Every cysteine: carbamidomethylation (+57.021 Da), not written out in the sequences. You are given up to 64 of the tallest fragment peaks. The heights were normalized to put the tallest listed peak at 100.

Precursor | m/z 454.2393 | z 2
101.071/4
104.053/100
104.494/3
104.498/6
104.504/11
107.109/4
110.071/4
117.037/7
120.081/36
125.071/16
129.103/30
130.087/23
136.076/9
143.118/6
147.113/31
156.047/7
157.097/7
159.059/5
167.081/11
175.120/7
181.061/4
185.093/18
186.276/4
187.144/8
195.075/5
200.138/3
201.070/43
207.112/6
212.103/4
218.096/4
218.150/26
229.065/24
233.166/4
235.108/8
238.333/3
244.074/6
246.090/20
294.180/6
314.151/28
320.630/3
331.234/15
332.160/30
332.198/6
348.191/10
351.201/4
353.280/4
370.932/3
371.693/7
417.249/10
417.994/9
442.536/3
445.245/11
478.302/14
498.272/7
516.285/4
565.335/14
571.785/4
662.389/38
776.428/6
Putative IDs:
- MNPSFLAK	99%
Mods: none; Formula: C41H66N10O11S; Calculated monoisotopic mass: 906.4633 Da; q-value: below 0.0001; Protein: Type I secretion outer membrane protein, TolC family (L490_0946, A0ABR4RHT0); Residues: 248-255; Taxon: Bordetella bronchiseptica; Order not fixed by the main ion series: none
Ions assigned: 104.053 imm M, 120.081 imm F, 129.103 y1-H2O, 130.087 y1-NH3, 147.113 y1, 157.097 int. PS-CO, 167.081 int. PS-H2O, 185.093 int. PS, 200.138 y2-H2O, 207.112 int. SF-CO, 212.103 int. NP, 218.096 a2, 218.150 y2, 229.065 b2-NH3, 235.108 int. SF, 246.090 b2, 314.151 int. PSF-H2O, 331.234 y3, 332.160 int. PSF, 332.198 int. FLA, 348.191 int. SFL, 445.245 int. PSFL, 478.302 y4, 516.285 int. PSFLA, 565.335 y5, 662.389 y6, 776.428 y7

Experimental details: Derived from Bordetella bronchiseptica. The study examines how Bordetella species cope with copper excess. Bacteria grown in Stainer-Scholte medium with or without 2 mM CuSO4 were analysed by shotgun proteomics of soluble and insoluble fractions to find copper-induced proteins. Experimental condition: material: cells; medium: Stainer-Scholte medium. Proteolysis: trypsin. What were the spectra measured on? Q Exactive.